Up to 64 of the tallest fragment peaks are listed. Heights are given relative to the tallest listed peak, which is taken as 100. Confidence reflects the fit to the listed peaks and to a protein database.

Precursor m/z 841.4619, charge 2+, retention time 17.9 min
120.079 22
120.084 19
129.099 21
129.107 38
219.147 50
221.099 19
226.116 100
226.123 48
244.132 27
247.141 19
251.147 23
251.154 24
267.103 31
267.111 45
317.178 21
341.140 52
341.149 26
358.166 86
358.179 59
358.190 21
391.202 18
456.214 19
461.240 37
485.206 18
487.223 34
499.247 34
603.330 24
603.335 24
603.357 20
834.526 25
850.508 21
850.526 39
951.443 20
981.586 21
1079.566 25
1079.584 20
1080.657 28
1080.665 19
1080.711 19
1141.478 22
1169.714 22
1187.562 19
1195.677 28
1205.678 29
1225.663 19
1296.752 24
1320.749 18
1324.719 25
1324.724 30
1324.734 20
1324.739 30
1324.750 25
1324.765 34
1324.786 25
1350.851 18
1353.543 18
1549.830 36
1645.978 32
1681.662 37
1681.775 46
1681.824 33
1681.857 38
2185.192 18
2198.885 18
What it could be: {"VFDKLKHLVDEPQN": "99%"}
PTMs: none; Explained intensity: 27%; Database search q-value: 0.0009; Organism: Bos taurus; Measured neutral mass: 1680.909 Da
Peak assignments: y3 (358.17), y4 (487.22), y8 (951.44), y9 (1079.57), y11 (1320.75), b2 (247.14), b5 (603.36), b8 (981.59), b9 (1080.66), b10 (1195.68), b11 (1324.72), b13 (1549.83), y3-NH3 (341.15), b7-H2O (850.51), a2 (219.15), internal-FDK (391.20), immonium F (120.08)

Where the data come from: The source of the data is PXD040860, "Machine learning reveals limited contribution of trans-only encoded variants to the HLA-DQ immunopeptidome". Source species: Homo sapiens. Conditions of this sample: run type: fraction series; strain: IHW09063; material: HLA-homozygous B lymphoblastoid cells; medium: RPMI with 15% fetal bovine serum and sodium pyruvate; extract: HLA-DQ-bound peptides (SPVL3 antibody affinity eluate); fraction: RP-HPLC fraction 20. Sample preparation did not include digestion with a protease. Instrument of acquisition: TripleTOF 5600.